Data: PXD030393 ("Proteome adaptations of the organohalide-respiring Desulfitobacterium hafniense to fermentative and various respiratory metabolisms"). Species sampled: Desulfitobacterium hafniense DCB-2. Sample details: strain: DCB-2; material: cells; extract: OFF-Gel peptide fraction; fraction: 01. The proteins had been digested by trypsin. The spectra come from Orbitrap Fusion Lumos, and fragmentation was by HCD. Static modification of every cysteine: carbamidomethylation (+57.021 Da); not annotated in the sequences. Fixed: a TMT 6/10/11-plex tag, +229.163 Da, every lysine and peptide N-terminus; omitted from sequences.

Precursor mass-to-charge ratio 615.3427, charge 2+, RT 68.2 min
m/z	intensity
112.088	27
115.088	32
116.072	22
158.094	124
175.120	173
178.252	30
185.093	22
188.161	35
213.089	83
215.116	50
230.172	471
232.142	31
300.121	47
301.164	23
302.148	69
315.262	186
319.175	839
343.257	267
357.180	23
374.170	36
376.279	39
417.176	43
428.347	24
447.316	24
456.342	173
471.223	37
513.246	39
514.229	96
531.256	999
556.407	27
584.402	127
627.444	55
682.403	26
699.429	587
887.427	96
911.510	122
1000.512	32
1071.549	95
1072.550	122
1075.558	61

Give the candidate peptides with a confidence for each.
1) ILQDPDSGR (prob. 99%)

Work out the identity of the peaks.
531.256 is y5; 319.175 is y3; 699.429 is b4; 230.172 is cleaved tag; 343.257 is b1; 315.262 is a1; 175.120 is y1; 456.342 is b2; 584.402 is b3; 158.094 is y1-NH3; 911.510 is b6; 514.229 is y5-NH3; 887.427 is y8; 213.089 is internal-DP; 302.148 is y3-NH3; 215.116 is y2-NH3; 300.121 is internal-PDS; 417.176 is y4-NH3; 513.246 is y5-H2O; 232.142 is y2; 556.407 is a3; 112.088 is imm. R-NH3; 682.403 is b4-NH3; 428.347 is a2; 357.180 is internal-LQD; 301.164 is y3-H2O; 185.093 is internal-DP-CO

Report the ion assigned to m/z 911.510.
m/z 911.510 is labelled b6, which refers to the first 6 residues (ILQDPD), charge 1+.

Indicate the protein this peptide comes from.
tRNA-specific 2-thiouridylase MnmA (mnmA, B8FQQ9), residues 134 to 142.